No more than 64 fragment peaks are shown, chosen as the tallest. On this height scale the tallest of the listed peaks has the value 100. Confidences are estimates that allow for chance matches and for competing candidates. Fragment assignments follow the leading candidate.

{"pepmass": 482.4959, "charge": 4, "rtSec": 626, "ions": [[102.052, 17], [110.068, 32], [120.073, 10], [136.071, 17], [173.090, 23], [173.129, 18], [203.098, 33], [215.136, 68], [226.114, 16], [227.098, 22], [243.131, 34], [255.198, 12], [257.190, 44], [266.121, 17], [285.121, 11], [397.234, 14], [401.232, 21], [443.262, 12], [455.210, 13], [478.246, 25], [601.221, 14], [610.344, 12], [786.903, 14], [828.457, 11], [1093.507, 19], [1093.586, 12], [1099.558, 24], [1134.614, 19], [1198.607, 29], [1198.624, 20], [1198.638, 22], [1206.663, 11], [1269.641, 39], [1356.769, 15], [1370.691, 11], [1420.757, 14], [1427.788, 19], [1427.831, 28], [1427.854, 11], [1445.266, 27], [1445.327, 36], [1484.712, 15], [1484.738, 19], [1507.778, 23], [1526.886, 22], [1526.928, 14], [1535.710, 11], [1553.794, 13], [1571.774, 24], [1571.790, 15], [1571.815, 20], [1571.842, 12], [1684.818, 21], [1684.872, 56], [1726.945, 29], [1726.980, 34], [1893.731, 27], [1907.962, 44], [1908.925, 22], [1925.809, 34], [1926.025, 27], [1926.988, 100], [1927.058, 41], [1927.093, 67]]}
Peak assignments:
m/z 1099.558: y8
m/z 1198.607: y9 +V
m/z 1269.641: y10 +A
m/z 1370.691: y11 +T
m/z 1484.738: y12 +N
m/z 1571.774: y13 +S
m/z 1684.872: y14 +L
m/z 243.131: b2 +LE
m/z 443.262: b4 +LS
m/z 828.457: b8
m/z 1206.663: b11 +LHQ
m/z 1134.614: y9-CH4SO
m/z 1420.757: y12-CH4SO
m/z 1507.778: y13-CH4SO
m/z 1553.794: y13-H2O
m/z 215.136: a2
m/z 478.246: precursor-NH3(4+)
m/z 1926.988: precursor
m/z 102.052: imm(E)
Top hit: LELSNTAVLHQM[Oxidation]RRDQ, 55%

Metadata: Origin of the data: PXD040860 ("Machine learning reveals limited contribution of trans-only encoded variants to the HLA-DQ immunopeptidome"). The sample was obtained from Homo sapiens. Note that the peptides were measured with no protease digestion. Mass spectrometer: TripleTOF 5600.